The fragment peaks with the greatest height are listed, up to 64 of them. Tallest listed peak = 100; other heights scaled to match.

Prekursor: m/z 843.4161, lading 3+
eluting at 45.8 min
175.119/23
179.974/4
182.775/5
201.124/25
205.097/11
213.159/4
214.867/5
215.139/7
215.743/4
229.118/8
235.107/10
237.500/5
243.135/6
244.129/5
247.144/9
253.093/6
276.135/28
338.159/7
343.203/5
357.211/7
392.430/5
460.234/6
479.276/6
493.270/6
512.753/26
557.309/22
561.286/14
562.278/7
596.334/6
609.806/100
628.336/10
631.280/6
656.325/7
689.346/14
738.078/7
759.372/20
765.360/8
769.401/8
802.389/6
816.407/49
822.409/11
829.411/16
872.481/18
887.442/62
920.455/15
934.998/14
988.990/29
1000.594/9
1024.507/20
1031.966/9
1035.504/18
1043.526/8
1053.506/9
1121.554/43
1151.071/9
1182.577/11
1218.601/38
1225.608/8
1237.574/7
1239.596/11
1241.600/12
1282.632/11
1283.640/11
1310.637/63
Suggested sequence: FGALYHAFQFGAPPHAGMAPGIDR
Est. probability: 99%
Mods: none
Chemical formula: C118H166N32O29S
Theoretical neutral mass: 2527.2219 Da
Share of listed intensity explained: 71%
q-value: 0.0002
From protein: Aspartate--tRNA(Asp/Asn) ligase (aspS, B0MED8)
Measured neutral mass: 2527.226 Da
Peak labels:
175.119  y1 +R
557.309  y5
628.336  y6 +A
759.372  y7 +M
816.407  y8 +G
887.442  y9 +A
1024.507  y10 +H
512.753  y10 2+
1121.554  y11 +P
561.286  y11 2+
1218.601  y12 +P
609.806  y12 2+
920.455  y18 2+
988.990  y19 2+ +H
205.097  b2 +FG
276.135  b3 +A
689.346  b6 +LYH
1035.504  b9 +AFQ
1182.577  b10 +F
1239.596  b11 +G
1310.637  b12 +A
802.389  y16-H2O 2+
1282.632  a12
201.124  internal ID-CO
229.118  internal ID
460.234  internal PPHAG
1283.640  a12 iso1

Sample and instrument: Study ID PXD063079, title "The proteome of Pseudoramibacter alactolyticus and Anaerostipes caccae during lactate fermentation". Organisms in this study: Anaerostipes caccae and Pseudoramibacter alactolyticus. Proteolytic enzyme: trypsin. MS/MS on Q Exactive, fragmentation by HCD.